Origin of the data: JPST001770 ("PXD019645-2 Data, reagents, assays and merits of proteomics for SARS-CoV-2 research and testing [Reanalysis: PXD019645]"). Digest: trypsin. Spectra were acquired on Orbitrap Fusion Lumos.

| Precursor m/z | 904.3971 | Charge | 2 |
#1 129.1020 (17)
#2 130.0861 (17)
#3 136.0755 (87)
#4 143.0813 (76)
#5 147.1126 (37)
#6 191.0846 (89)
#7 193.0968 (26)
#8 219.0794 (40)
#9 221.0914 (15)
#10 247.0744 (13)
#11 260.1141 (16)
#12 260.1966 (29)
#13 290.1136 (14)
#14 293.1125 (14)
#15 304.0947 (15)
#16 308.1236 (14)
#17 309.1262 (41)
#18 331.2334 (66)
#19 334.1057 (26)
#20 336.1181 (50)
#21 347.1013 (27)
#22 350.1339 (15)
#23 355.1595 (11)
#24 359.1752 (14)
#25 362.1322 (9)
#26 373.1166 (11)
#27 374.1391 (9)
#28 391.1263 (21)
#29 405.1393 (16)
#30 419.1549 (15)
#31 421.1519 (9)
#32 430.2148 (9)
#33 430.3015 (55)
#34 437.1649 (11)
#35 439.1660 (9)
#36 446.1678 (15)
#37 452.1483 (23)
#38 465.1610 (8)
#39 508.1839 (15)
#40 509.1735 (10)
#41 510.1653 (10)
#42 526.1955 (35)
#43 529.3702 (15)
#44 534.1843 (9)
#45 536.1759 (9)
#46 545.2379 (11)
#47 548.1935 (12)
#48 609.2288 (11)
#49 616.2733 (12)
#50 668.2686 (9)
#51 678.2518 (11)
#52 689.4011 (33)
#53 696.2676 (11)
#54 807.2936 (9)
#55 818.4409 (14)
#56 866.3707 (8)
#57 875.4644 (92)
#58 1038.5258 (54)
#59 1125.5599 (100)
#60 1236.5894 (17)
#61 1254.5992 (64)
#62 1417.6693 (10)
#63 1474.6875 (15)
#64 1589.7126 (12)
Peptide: SMDGYESYGEC(cam)VVALK
Estimated confidence: 0.99
Modified residues: carbamidomethylation on C11
Theoretical neutral mass: 1806.7804 Da
Precursor error: -0.4 ppm
Cleavages seen: 14 of 15
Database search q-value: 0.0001
Fragment matches:
1125.5599 → y10
875.4644 → y8
191.0846 → a2
136.0755 → Imm-Y
331.2334 → y3
1254.5992 → y11
430.3015 → y4
1038.5258 → y9
336.1181 → int. DGY
219.0794 → b2
147.1126 → y1
689.4011 → y6
260.1966 → y2
347.1013 → int. GEC(cam)
334.1057 → b3
193.0968 → int. GY-CO
391.1263 → b4
1236.5894 → y11-H2O
130.0861 → y1-NH3
129.1020 → y1-H2O
304.0947 → int. MDG
350.1339 → int. GYE
529.3702 → y5
221.0914 → int. GY
446.1678 → int. GEC(cam)V
1474.6875 → y13
818.4409 → y7
308.1236 → int. SYG
293.1125 → int. YE
290.1136 → int. SYG-H2O
359.1752 → int. C(cam)VV
247.0744 → int. MD
1589.7126 → y14
437.1649 → int. GYES
373.1166 → b4-H2O
510.1653 → int. YGEC(cam)
1417.6693 → y12
536.1759 → b5-H2O
465.1610 → int. DGYE